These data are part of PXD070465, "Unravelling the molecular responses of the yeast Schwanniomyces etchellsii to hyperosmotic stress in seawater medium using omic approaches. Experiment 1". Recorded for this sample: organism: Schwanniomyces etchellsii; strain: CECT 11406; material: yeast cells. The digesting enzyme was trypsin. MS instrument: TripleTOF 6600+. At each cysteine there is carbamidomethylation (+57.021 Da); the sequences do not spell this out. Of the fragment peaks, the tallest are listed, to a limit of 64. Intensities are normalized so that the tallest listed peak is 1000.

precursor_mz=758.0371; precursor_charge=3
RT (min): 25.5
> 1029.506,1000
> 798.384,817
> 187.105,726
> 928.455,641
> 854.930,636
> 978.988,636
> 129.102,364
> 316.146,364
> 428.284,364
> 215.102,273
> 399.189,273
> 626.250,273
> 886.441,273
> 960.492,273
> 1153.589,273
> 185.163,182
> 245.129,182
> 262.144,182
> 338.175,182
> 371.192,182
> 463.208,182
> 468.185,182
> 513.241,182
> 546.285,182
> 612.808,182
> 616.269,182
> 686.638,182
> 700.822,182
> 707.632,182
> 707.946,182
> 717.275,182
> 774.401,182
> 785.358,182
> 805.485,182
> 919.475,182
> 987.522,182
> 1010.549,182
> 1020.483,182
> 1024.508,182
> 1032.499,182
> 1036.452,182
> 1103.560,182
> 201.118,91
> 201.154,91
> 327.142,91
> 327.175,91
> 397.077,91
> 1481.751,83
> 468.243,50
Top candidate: DVTTFLNWAAEPEHDDRKK [90%]
Mods: none | Molecular formula: C100H150N28O33 | Matched intensity: 49%
Annotation:
1029.506 → y17²⁺
798.384 → y13²⁺
187.105 → a2
928.455 → y15²⁺
854.930 → y14²⁺
978.988 → y16²⁺
129.102 → y1-H2O
316.146 → b3
215.102 → b2
399.189 → b4-H2O
612.808 → y10²⁺
1020.483 → y17-H2O²⁺
1024.508 → y8